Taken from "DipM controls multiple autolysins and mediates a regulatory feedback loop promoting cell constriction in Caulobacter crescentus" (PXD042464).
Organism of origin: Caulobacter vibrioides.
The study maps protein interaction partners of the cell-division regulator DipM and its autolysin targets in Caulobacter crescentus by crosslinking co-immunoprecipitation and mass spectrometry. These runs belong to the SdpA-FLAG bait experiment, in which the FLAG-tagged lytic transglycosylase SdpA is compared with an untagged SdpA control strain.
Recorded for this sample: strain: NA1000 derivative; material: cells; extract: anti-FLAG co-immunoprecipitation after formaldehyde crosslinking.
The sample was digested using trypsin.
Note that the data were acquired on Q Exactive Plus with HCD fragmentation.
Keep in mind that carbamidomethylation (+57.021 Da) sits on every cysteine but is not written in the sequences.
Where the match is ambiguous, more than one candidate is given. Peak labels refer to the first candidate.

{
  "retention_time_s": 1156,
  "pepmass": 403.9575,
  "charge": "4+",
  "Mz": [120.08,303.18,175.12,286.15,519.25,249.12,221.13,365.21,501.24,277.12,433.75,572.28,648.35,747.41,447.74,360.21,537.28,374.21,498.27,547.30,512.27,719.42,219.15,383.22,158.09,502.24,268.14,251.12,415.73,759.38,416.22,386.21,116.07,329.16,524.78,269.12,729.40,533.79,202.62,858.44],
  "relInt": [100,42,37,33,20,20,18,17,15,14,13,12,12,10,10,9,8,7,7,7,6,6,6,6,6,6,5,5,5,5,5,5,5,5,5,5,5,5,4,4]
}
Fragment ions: 175.12 -> y1; 303.18 -> y2; 202.62 -> y3++; 519.25 -> y4; 249.12 -> b2; 648.35 -> b5; 747.41 -> b6; 374.21 -> b6++; 447.74 -> b7++; 512.27 -> b8++; 158.09 -> y1-NH3; 286.15 -> y2-NH3; 386.21 -> y3-H2O; 501.24 -> y4-H2O; 251.12 -> y4-H2O++; 572.28 -> y5-H2O; 502.24 -> b4-H2O; 729.40 -> b6-H2O; 365.21 -> b6-H2O++; 221.13 -> a2; 719.42 -> a6; 277.12 -> internal FE; 547.30 -> internal FRDK; 120.08 -> imm F
Possible peptides:
- TFRDKVFEADTQR 0.99
Mods: none | Formula: C70H109N21O23 | Monoisotopic mass: 1611.8005 Da | Mass error: +0.2 ppm | Cleavages seen: 9 of 12 | Protein: Soluble lytic murein transglycosylase SdpA (sdpA, A0A0H3C7P1) | Location: 179-191